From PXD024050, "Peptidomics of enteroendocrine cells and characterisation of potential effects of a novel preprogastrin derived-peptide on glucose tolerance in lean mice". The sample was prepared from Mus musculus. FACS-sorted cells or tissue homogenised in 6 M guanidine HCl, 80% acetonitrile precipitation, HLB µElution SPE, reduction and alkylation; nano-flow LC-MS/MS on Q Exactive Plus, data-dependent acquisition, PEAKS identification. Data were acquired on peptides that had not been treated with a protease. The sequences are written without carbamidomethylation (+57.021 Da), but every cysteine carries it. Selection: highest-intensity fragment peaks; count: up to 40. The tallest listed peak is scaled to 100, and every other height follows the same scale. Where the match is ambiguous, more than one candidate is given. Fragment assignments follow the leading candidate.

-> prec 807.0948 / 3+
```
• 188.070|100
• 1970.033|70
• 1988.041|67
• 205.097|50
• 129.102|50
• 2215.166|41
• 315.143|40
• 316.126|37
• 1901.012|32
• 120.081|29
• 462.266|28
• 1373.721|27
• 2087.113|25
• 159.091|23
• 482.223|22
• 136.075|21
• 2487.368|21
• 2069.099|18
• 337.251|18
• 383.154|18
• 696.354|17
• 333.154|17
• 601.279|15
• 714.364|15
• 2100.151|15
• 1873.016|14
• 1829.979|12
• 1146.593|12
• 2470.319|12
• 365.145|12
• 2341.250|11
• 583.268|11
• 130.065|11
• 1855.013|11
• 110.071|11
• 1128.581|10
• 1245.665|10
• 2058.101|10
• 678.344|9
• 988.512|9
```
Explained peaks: 205.097 y1, 333.154 y2, 601.279 b6, 714.364 b7, 1829.979 b16, 1901.012 b17, 1988.041 b18, 2087.113 b19, 2215.166 b20, 315.143 y2-H2O, 316.126 y2-NH3, 383.154 b4-H2O, 482.223 b5-H2O, 583.268 b6-H2O, 696.354 b7-H2O, 1970.033 b18-H2O, 2069.099 b19-H2O, 1873.016 a17, 120.081 immonium F, 159.091 immonium W
Top hit: DPTSVTLKPMEIRTFLASVQW (probable, 90%)
PTMs: none; Theoretical neutral mass: 2418.2617 Da; Mass error: +0.4 ppm; Explained intensity: 59%; Cleavages seen: 7 of 20; Protein match: Lysosomal alpha-mannosidase (Man2b1, O09159); Position in protein: 987-1007; Taxon: Mus musculus; Neutral mass: 2418.263 Da